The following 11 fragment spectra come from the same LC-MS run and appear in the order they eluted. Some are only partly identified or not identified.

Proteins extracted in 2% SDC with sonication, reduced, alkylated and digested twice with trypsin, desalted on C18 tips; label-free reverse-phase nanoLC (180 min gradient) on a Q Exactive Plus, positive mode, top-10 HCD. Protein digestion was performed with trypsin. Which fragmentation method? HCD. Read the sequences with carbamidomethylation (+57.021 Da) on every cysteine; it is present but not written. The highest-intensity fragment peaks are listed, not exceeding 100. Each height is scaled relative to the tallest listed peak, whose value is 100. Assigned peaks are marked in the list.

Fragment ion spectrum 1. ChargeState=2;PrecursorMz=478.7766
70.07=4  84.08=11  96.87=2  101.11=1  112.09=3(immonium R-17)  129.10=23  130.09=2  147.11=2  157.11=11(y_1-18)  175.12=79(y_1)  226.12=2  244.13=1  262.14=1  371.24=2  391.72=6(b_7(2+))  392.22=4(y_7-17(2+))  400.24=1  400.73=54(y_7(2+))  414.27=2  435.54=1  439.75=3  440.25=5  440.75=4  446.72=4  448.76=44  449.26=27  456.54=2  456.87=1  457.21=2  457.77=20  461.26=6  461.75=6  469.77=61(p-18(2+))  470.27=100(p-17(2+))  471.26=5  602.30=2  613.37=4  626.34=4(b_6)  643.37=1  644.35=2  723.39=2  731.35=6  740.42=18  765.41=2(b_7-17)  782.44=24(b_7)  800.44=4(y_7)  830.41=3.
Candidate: RQVGANRR 50%

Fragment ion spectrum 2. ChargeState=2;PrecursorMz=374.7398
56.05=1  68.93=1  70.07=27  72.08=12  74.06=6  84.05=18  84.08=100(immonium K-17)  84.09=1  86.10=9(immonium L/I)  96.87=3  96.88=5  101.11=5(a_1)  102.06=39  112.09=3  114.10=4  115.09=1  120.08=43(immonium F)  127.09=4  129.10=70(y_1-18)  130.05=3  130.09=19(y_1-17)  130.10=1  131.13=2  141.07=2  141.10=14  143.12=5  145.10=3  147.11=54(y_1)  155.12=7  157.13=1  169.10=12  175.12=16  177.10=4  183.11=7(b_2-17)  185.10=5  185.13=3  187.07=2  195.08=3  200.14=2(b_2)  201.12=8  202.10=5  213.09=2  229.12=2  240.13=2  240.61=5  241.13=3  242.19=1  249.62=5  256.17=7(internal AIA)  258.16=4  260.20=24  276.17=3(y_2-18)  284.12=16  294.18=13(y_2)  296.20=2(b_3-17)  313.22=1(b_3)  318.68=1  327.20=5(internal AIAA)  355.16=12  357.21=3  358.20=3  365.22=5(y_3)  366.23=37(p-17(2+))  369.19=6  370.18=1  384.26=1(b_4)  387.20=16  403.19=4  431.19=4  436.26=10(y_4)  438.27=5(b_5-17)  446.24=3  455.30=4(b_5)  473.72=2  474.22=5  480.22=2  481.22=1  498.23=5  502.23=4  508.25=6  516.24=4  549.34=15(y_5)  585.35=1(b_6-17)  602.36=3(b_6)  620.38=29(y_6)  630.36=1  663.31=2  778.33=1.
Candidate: KAIAAFK 99%

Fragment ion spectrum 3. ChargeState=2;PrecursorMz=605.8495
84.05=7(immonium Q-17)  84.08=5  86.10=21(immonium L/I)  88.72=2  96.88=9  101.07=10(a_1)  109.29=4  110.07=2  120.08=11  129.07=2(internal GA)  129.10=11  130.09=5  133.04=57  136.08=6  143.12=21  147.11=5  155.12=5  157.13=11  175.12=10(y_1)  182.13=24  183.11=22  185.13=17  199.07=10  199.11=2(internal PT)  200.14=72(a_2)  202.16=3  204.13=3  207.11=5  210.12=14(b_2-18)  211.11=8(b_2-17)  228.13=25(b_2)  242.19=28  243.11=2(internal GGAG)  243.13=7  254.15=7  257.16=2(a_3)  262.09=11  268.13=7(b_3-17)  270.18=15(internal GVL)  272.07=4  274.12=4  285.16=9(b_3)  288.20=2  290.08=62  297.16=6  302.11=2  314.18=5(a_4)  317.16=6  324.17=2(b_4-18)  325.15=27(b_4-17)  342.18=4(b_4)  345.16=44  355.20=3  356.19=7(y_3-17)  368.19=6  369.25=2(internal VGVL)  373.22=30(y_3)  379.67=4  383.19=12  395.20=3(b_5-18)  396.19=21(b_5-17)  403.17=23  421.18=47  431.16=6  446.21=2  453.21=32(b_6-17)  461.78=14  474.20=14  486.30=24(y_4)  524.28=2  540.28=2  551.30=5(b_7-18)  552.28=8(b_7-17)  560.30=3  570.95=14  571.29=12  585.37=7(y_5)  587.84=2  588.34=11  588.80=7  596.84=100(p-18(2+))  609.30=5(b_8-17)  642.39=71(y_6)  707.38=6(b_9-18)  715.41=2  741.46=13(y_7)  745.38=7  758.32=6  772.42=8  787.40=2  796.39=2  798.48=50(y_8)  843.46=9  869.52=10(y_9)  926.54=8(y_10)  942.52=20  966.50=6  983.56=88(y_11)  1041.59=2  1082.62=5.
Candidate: QVGGAGVGVLPTR 99%

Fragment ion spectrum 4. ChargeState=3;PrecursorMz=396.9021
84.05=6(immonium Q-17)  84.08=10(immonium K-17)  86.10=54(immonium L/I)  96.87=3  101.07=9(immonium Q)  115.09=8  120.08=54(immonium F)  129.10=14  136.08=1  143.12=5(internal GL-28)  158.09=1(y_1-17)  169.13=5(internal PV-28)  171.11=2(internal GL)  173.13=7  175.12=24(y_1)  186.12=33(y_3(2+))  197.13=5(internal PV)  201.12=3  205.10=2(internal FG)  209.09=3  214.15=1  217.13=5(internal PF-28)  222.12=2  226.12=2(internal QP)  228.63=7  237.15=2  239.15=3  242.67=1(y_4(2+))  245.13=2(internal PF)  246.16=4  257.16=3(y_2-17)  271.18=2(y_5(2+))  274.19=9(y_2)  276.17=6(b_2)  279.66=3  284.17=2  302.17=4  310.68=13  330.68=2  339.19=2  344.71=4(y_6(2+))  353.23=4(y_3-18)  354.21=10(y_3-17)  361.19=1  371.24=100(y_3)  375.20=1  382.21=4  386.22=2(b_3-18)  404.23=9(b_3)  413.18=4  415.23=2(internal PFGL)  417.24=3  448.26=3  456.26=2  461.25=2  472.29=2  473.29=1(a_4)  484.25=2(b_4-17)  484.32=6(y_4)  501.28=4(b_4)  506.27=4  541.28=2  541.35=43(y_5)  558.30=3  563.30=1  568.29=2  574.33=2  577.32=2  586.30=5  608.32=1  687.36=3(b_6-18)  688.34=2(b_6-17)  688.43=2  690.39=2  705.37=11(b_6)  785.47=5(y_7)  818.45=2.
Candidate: FKQPFGLPVR 99%

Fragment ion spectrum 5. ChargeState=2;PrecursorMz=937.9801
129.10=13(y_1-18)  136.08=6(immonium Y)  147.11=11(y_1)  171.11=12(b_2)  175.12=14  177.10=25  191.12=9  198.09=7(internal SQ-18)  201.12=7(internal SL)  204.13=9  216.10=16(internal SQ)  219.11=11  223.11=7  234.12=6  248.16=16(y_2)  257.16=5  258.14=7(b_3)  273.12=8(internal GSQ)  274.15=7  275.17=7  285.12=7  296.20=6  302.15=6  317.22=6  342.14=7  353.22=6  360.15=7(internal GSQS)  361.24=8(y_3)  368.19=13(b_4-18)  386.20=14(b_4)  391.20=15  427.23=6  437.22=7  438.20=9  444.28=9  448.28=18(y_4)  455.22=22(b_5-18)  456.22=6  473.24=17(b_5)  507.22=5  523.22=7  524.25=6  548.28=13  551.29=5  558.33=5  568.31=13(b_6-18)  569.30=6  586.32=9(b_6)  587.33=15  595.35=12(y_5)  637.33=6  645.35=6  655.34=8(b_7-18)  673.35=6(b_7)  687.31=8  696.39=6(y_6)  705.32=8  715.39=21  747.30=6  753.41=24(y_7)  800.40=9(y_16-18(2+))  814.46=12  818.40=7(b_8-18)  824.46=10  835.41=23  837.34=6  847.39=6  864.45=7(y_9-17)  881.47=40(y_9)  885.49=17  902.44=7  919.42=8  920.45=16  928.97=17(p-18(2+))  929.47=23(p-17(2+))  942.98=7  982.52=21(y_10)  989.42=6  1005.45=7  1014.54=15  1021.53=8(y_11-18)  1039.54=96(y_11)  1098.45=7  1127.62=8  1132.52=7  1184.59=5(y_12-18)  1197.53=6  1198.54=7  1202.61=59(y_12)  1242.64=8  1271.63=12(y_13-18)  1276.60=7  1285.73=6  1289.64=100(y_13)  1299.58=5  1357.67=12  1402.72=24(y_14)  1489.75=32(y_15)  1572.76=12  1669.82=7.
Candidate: IGSQSLSYGTGAGTFSLTK 99%

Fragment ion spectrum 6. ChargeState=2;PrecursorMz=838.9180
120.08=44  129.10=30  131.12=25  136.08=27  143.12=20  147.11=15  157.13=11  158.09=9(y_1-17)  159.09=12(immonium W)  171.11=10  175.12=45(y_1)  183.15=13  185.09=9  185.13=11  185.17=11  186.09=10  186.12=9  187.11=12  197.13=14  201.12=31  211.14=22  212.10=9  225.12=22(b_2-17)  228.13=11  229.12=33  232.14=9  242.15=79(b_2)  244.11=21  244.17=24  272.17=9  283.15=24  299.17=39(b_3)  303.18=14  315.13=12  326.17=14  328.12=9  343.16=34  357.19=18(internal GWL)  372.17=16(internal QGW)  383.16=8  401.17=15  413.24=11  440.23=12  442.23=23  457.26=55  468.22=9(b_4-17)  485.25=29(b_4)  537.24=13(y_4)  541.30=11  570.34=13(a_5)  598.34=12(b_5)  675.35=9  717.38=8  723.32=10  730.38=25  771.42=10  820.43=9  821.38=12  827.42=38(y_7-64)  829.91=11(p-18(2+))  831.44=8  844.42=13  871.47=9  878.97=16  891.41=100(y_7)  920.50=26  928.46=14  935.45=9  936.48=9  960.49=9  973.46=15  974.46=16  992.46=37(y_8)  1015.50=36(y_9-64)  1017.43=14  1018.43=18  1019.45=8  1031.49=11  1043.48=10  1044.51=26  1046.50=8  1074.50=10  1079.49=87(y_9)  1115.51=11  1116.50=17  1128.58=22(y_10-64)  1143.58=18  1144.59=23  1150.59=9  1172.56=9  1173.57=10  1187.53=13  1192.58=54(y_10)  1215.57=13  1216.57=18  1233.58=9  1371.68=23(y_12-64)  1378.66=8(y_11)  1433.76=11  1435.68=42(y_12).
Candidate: LQGWLSTPAWM(ox)QSR 99%

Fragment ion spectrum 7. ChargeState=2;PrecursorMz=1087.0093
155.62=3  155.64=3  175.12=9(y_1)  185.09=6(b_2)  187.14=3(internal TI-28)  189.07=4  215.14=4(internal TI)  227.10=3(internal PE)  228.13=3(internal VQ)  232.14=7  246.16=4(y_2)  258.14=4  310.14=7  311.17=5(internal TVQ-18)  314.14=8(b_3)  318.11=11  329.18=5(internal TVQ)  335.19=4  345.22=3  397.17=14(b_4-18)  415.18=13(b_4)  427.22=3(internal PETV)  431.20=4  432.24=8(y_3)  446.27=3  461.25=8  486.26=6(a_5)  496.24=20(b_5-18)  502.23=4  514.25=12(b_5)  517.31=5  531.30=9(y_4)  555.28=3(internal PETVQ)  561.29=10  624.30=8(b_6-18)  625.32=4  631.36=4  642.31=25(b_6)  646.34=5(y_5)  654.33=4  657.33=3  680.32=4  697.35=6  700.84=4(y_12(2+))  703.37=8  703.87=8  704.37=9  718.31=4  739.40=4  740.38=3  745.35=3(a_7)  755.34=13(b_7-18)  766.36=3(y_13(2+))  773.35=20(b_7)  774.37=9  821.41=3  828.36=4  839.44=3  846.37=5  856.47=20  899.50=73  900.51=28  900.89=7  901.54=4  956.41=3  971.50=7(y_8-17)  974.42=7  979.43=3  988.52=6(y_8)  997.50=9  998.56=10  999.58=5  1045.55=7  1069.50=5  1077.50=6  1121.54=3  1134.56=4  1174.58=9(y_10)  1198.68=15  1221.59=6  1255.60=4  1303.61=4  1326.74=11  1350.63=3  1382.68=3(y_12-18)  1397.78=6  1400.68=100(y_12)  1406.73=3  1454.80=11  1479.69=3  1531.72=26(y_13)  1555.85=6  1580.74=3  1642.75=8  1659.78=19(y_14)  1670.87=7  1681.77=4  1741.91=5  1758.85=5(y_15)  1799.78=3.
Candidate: SPETVQMPEGETIQDVWAR 90%
Probable co-eluting peptide: ASVDPAKAEQPVNVAVTTEESYDPQGLWQK [z=3] - b_3 258.14, y_3 461.25, y_5 631.36, y_7 856.47, b_10 997.50, y_9 1134.56, y_10 1221.59, y_11 1350.63, b_14 1406.73, y_14 1681.77

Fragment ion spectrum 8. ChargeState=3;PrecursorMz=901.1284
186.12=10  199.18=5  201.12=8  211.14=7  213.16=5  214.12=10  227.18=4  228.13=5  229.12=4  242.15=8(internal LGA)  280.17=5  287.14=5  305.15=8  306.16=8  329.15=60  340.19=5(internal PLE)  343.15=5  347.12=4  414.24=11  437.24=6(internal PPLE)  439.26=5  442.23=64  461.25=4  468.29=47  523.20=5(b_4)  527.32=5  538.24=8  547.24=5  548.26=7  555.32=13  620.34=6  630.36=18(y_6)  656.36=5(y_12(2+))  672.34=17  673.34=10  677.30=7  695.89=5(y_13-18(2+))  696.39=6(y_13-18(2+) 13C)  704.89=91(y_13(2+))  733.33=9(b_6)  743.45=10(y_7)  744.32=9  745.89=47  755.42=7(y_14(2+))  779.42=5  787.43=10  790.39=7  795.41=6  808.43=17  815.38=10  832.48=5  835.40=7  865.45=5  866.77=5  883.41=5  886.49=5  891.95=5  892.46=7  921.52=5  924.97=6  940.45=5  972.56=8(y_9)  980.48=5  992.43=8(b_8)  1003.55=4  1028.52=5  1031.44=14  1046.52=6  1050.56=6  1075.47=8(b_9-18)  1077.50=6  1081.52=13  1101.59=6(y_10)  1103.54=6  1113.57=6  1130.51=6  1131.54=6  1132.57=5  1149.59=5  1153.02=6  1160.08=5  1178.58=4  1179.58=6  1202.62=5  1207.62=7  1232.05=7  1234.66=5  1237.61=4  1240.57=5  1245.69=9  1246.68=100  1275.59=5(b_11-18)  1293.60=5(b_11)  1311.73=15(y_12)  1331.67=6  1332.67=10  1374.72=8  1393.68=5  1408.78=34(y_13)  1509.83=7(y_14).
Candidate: FNM(ox)NPLCVTVTPPLETQLGAQNLK 90%

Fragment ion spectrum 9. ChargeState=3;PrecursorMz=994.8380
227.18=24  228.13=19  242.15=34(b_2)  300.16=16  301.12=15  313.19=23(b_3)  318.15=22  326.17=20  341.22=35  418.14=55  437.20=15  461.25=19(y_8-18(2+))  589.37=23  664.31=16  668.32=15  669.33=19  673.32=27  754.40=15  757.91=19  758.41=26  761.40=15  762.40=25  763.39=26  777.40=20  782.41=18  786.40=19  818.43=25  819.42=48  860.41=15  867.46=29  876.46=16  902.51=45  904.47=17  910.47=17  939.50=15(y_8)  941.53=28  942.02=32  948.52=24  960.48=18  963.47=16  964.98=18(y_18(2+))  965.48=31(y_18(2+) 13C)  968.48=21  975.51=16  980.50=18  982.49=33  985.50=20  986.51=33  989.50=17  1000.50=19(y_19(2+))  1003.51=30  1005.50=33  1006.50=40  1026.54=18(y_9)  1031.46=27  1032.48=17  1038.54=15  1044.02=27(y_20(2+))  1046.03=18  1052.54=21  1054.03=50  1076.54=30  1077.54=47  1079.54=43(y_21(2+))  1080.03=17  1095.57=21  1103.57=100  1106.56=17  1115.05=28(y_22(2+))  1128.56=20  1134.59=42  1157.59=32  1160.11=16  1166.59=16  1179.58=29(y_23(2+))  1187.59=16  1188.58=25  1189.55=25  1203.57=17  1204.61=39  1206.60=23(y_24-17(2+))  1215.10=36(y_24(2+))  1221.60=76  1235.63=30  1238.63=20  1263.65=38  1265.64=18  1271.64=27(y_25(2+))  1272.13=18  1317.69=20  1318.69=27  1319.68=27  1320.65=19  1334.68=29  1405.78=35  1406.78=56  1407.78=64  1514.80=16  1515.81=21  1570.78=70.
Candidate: LQAQLAEAASAGSQLAAM(ox)EVSSHALVQER 90%

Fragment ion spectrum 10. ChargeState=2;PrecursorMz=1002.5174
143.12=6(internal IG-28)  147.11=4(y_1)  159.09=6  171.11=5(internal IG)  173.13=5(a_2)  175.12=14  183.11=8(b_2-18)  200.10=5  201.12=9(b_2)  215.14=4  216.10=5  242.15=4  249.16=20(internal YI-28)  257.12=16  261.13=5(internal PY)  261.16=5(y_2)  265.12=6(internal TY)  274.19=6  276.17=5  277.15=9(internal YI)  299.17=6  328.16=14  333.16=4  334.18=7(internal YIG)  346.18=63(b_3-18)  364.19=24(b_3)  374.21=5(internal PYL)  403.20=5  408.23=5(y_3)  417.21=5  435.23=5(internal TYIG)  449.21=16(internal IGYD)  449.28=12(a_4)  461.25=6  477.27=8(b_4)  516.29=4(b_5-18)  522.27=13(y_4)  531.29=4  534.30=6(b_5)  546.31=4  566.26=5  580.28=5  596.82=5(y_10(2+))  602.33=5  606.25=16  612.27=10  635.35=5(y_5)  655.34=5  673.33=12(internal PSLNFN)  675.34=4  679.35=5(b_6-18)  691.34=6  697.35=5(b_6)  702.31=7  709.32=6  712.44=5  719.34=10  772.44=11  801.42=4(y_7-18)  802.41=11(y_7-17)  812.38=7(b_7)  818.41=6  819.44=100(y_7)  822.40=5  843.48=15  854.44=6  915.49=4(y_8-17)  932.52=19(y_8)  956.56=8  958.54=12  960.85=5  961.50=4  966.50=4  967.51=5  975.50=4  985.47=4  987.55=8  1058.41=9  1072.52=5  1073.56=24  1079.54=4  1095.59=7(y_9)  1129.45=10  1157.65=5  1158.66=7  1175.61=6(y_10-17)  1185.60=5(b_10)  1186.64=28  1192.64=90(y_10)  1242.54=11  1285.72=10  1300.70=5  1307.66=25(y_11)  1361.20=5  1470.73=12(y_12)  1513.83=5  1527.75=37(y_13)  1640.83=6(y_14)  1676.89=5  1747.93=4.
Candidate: VTYIGYDPYLPSLNFNK 90%

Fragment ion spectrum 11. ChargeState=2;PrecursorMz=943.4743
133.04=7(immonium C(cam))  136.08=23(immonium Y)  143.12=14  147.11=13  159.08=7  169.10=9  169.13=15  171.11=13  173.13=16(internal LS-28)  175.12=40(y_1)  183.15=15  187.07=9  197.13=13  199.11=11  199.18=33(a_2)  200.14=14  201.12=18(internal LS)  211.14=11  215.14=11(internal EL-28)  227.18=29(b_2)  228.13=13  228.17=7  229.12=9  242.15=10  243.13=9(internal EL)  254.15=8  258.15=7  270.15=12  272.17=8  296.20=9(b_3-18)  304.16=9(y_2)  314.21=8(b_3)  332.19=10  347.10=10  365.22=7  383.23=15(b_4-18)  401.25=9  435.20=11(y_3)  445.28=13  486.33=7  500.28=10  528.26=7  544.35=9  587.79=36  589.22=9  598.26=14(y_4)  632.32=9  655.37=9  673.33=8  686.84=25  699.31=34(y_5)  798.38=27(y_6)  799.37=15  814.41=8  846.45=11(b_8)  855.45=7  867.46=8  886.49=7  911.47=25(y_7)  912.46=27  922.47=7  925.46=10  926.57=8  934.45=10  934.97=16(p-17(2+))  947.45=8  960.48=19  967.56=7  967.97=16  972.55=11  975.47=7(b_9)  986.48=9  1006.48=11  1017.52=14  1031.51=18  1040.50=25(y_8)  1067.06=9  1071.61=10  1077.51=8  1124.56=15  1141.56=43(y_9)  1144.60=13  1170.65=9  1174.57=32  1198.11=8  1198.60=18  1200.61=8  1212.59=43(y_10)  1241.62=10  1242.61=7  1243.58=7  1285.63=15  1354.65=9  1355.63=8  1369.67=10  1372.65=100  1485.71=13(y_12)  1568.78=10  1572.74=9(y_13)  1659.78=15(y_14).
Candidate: LLSSLCATELVTYMER 99%